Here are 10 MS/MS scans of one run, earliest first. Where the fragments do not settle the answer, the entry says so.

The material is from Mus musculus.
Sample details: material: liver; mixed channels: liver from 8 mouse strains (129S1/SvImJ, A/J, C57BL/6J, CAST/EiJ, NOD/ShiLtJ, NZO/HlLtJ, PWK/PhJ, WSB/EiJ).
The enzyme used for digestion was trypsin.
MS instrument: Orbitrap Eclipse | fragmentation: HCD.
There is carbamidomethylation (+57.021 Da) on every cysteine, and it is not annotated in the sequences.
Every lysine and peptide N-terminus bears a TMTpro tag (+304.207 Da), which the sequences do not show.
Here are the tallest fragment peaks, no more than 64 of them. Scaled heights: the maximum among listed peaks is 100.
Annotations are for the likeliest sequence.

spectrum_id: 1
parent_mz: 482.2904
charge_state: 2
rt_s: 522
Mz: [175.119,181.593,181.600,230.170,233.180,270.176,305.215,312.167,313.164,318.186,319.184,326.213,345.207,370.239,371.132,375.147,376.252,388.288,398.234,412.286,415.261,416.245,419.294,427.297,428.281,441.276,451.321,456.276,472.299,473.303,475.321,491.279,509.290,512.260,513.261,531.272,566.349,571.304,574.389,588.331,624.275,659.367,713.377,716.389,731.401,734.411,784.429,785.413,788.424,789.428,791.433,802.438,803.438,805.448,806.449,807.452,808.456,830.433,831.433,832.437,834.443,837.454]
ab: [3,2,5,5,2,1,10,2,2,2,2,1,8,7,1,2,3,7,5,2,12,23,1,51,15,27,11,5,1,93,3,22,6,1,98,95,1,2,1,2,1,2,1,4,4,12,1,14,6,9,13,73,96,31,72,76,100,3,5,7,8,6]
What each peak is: none
Candidate sequences: none found
Observed mass: 962.566 Da

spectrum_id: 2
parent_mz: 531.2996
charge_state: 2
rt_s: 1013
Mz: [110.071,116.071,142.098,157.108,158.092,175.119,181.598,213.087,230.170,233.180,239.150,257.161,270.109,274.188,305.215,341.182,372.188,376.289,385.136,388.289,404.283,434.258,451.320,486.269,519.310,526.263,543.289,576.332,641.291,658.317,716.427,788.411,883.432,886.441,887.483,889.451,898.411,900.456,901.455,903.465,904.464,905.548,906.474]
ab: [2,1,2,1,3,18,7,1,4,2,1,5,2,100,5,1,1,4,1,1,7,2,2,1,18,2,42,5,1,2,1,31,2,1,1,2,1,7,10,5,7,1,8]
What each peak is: 175.119 is y1 +R | 274.188 is y2 +V | 486.269 is y4 +PD | 543.289 is y5 +G | 658.317 is y6 +D | 404.283 is b1 +V | 519.310 is b2 +D | 576.332 is b3 +G | 788.411 is b5 +PD | 887.483 is b6 +V | 157.108 is y1-H2O | 158.092 is y1-NH3 | 257.161 is y2-NH3 | 372.188 is y3-NH3 | 526.263 is y5-NH3 | 641.291 is y6-NH3 | 376.289 is a1 | 213.087 is PD internal | 270.109 is DGP internal | 385.136 is DGPD internal | 305.215 is tag ion
Candidate sequences:
#1 VDGPDVR | 0.85
From protein: SEC31 homolog A, COPII coat complex component (Sec31a, S4R192)
Species: Mus musculus
Observed mass: 1060.585 Da
Order not fixed by the main ion series: P4-D5

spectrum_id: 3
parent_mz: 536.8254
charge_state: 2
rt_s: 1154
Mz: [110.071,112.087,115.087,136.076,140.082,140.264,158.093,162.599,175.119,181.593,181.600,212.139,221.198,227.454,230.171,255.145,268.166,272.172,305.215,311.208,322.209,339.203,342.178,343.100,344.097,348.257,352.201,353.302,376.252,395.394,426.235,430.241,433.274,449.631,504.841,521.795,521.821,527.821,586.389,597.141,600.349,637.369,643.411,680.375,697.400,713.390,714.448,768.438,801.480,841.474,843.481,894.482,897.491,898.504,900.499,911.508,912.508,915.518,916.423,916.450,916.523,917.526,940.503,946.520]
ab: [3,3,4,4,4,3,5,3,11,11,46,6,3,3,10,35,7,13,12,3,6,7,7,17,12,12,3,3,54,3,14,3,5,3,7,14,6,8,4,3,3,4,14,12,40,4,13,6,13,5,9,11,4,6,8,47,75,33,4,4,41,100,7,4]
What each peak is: 175.119 is y1 +R | 272.172 is y2 +P | 430.241 is y4 +AS | 600.349 is y6 +LG | 697.400 is y7 +P | 376.252 is b1 +A | 586.389 is b3 +PL | 643.411 is b4 +G | 714.448 is b5 +A | 801.480 is b6 +S | 158.093 is y1-NH3 | 255.145 is y2-NH3 | 342.178 is y3-NH3 | 680.375 is y7-NH3 | 348.257 is a1 | 527.821 is p-H2O++ | 268.166 is PLG internal | 339.203 is PLGA internal | 426.235 is PLGAS internal | 112.087 is Imm-R-NH3 | 305.215 is tag ion
Candidate sequences:
#1 APLGASPR | 0.95
From protein: Phosphomevalonate kinase (Pmvk, Q9D1G2)
Species: Mus musculus
Observed mass: 1071.636 Da
Order not fixed by the main ion series: none

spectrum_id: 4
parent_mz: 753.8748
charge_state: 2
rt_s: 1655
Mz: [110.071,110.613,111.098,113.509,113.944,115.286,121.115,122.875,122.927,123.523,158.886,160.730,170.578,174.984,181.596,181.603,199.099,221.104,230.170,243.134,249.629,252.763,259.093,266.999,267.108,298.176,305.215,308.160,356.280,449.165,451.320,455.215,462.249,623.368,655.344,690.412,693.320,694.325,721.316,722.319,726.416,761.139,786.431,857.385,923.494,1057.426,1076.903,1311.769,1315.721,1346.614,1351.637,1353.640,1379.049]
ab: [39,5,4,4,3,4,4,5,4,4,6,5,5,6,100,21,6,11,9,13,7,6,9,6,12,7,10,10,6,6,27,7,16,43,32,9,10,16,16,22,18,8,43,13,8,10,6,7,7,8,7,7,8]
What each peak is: none
Candidate sequences: no peptide assigned
Observed mass: 1505.735 Da

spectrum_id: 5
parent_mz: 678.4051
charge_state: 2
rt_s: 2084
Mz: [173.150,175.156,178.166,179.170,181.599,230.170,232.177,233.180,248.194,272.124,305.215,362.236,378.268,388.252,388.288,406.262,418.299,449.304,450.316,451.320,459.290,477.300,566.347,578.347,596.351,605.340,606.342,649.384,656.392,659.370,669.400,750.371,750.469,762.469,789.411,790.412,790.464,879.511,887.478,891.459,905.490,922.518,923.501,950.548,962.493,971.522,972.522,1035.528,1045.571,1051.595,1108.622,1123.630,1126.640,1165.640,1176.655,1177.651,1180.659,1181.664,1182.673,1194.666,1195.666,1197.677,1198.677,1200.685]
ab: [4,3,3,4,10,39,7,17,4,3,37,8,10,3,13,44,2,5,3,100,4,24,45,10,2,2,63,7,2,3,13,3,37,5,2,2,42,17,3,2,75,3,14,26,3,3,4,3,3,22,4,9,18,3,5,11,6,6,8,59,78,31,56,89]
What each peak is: 451.320 is y1 +K | 566.347 is y2 +D | 750.469 is y4 +AL | 879.511 is y5 +E | 950.548 is y6 +A | 406.262 is b1 +T | 477.300 is b2 +A | 606.342 is b3 +E | 790.464 is b5 +AL | 905.490 is b6 +D | 459.290 is b2-H2O | 659.370 is b4-H2O | 887.478 is b6-H2O | 378.268 is a1 | 449.304 is a2 | 578.347 is a3 | 762.469 is a5 | 669.400 is p-H2O++ | 272.124 is AEA internal | 305.215 is tag ion
Candidate sequences:
#1 TAEALDK | 0.75
Observed mass: 1354.796 Da

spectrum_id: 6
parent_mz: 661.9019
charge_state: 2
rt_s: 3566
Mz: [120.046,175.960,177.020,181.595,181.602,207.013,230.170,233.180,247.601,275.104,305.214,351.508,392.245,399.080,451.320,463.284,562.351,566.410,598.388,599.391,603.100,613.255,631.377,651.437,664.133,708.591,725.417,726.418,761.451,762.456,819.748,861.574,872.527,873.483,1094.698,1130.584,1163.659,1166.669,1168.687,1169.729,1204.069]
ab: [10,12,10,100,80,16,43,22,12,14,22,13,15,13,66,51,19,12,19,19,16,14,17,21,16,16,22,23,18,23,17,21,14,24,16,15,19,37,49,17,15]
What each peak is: none
Candidate sequences: unknown
Observed mass: 1321.789 Da

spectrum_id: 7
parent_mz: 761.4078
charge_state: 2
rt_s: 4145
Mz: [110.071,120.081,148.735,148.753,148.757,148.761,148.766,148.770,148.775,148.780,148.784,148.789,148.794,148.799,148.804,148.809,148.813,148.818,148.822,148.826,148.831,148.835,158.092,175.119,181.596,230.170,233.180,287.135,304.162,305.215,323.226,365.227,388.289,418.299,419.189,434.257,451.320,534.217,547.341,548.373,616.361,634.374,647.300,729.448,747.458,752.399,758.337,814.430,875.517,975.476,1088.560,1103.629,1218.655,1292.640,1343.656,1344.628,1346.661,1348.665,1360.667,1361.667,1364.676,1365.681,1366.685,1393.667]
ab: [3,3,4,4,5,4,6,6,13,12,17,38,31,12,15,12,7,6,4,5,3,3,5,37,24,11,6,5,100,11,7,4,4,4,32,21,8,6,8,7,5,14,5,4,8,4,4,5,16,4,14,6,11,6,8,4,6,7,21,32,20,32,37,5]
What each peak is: 175.119 is y1 +R | 304.162 is y2 +E | 419.189 is y3 +D | 534.217 is y4 +D | 647.300 is y5 +I | 975.476 is y8 +SIQ | 1088.560 is y9 +L | 434.257 is b1 +E | 547.341 is b2 +L | 634.374 is b3 +S | 747.458 is b4 +I | 875.517 is b5 +Q | 1103.629 is b7 +ID | 1218.655 is b8 +D | 158.092 is y1-NH3 | 287.135 is y2-NH3 | 758.337 is y6-NH3 | 616.361 is b3-H2O | 729.448 is b4-H2O | 752.399 is p-H2O++ | 305.215 is tag ion
Candidate sequences:
#1 ELSIQIDDER | 0.99
From protein: Cingulin (Cgn, P59242)
Species: Mus musculus
Observed mass: 1520.801 Da
Order not fixed by the main ion series: none

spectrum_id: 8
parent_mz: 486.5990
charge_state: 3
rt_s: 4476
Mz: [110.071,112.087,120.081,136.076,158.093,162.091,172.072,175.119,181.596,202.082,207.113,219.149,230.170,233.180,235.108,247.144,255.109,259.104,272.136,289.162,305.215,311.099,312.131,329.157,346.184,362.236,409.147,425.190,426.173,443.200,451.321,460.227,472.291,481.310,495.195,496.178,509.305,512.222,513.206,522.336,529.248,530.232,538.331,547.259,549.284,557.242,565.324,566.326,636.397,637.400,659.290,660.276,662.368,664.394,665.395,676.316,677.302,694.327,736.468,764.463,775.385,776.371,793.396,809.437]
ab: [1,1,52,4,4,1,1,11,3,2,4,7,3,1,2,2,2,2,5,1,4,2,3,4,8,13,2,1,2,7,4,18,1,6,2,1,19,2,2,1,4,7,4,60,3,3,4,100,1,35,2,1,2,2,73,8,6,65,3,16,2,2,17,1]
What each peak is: 175.119 is y1 +R | 289.162 is y2 +N | 346.184 is y3 +G | 460.227 is y4 +N | 547.259 is y5 +S | 694.327 is y6 +F | 793.396 is y7 +V | 362.236 is b1 +G | 509.305 is b2 +F | 566.326 is b3 +G | 665.395 is b4 +V | 764.463 is b5 +V | 158.093 is y1-NH3 | 272.136 is y2-NH3 | 329.157 is y3-NH3 | 443.200 is y4-NH3 | 529.248 is y5-H2O | 530.232 is y5-NH3 | 676.316 is y6-H2O | 677.302 is y6-NH3 | 775.385 is y7-H2O | 776.371 is y7-NH3 | 481.310 is a2 | 538.331 is a3 | 637.400 is a4 | 736.468 is a5 | 172.072 is NG internal | 202.082 is SN internal | 207.113 is FS-CO internal | 219.149 is VF-CO internal | 235.108 is FS internal | 247.144 is VF internal | 259.104 is SNG internal | 112.087 is Imm-R-NH3 | 120.081 is Imm-F | 305.215 is tag ion
Candidate sequences:
#1 GFGVVFSNGNR | 0.99
From protein: Cytochrome P450 2C29 (Cyp2c29, Q64458)
Species: Mus musculus
Observed mass: 1456.775 Da
Order not fixed by the main ion series: none

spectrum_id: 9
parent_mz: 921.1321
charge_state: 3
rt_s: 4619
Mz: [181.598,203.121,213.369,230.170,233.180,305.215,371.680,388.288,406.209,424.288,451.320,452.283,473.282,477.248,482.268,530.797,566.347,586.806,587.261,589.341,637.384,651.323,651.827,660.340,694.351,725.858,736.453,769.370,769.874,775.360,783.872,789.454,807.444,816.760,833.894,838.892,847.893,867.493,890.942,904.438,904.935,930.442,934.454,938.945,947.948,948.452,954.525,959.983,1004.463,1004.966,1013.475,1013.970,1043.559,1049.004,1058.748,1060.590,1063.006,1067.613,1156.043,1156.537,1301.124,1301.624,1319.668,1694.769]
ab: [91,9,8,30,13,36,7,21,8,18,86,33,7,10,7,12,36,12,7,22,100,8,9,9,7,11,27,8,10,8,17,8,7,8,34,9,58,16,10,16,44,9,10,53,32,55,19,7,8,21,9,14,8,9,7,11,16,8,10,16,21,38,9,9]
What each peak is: 451.320 is y1 +K | 566.347 is y2 +D | 637.384 is y3 +A | 736.453 is y4 +V | 867.493 is y5 +M | 954.525 is y6 +S | 1067.613 is y7 +L | 452.283 is b1 +F | 589.341 is b2 +H | 789.454 is b4 +TV | 473.282 is b5++ +R | 1060.590 is b6 +D | 530.797 is b6++ | 1694.769 is b11 | 847.893 is b11++ | 904.438 is b12++ +L | 947.948 is b13++ +S | 1013.475 is b14++ +M | 1063.006 is b15++ +V | 1156.043 is b17++ +AD | 1043.559 is b6-NH3 | 586.806 is b7-NH3++ | 651.323 is b8-NH3++ | 838.892 is b11-H2O++ | 938.945 is b13-H2O++ | 1004.463 is b14-H2O++ | 1004.966 is b14-NH3++ | 424.288 is a1 | 305.215 is tag ion | 651.827 is b8-NH3++ isotope | 948.452 is b13++ isotope | 1013.970 is b14++ isotope | 1156.537 is b17++ isotope
Candidate sequences:
#1 FHTVRDEECSELSMVADK | 0.99
Observed mass: 2760.374 Da
Order not fixed by the main ion series: T3-V4, E7-E11

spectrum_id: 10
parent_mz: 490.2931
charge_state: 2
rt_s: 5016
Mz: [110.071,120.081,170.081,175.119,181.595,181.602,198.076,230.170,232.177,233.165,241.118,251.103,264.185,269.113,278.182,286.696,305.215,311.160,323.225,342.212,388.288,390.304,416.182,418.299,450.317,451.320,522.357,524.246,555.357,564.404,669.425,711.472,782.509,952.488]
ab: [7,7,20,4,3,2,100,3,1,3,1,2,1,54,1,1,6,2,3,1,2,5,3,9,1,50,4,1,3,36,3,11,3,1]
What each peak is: none
Candidate sequences: no peptide assigned
Observed mass: 978.572 Da